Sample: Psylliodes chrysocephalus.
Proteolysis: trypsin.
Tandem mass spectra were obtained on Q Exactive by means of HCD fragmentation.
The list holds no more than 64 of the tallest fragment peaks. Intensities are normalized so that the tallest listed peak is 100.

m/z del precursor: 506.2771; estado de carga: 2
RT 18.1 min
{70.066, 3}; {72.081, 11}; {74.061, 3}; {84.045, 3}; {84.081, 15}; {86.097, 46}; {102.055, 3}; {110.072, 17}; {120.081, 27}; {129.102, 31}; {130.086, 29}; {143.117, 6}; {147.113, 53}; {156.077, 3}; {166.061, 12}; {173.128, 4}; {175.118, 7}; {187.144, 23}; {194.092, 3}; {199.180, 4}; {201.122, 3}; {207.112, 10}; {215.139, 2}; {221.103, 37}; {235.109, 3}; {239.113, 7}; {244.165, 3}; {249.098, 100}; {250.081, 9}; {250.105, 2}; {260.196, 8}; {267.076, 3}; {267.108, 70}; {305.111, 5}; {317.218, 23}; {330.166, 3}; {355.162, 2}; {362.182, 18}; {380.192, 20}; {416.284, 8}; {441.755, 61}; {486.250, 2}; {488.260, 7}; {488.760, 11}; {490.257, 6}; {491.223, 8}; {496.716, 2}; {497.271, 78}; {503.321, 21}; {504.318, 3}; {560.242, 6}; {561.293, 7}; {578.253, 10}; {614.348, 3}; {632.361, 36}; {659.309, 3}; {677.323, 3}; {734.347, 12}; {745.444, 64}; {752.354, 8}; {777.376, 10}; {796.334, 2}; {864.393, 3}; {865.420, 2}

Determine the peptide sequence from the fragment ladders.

The neutral mass calculated from the precursor m/z 506.2771 and charge 2+ is 1010.540 Da.

y ions: C-terminus first, starting mass water plus a proton (19.018):
y1 147.113: +128.095 = K
y2 260.196: +113.083 = L/I
y3 317.218: +57.022 = G
y4 416.284: +99.066 = V
y5 503.321: +87.037 = S
y6 632.361: +129.040 = E
y7 745.444: +113.083 = L/I
The gap from the last y ion to the whole peptide (MH+) is 266.10, which corresponds to a gap, perhaps E + H

b fragments, read from the N-terminus, starting with one proton (1.007):
b2 267.108: +266.101 = a gap, perhaps E + H
b3 380.192: +113.084 = L/I
b 752.354: +372.162 = a gap consistent with W + W
What is left from the last b ion to MH+ less water: 241.18 = a gap, perhaps K + L/I

Reading, N- to C-terminus: [266.101 Da]LESVGLK (unresolved stretches are given as masses). Leu and Ile weigh the same, so both are written L.

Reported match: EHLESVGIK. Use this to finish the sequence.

266.101 = EH (calculated 266.102)
Whole peptide: calculated 1010.540 Da, measured 1010.540.

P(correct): 99%
Assignments: 72.08 immonium V, 84.05 immonium E-18, 84.08 immonium K-17, 86.10 immonium L/I, 102.06 a1, 110.07 immonium H, 129.10 y1-18, 130.09 y1-17, 147.11 y1, 239.11 a2, 249.10 b2-18, 260.20 y2, 267.11 b2, 317.22 y3, 330.17 int(LES), 362.18 b3-18, 380.19 b3, 416.28 y4, 441.76 y8(2+), 491.22 b4-18, 497.27 precursor-18(2+), 503.32 y5, 578.25 b5-18, 614.35 y6-18, 632.36 y6, 677.32 b6-18, 734.35 b7-18, 745.44 y7, 752.35 b7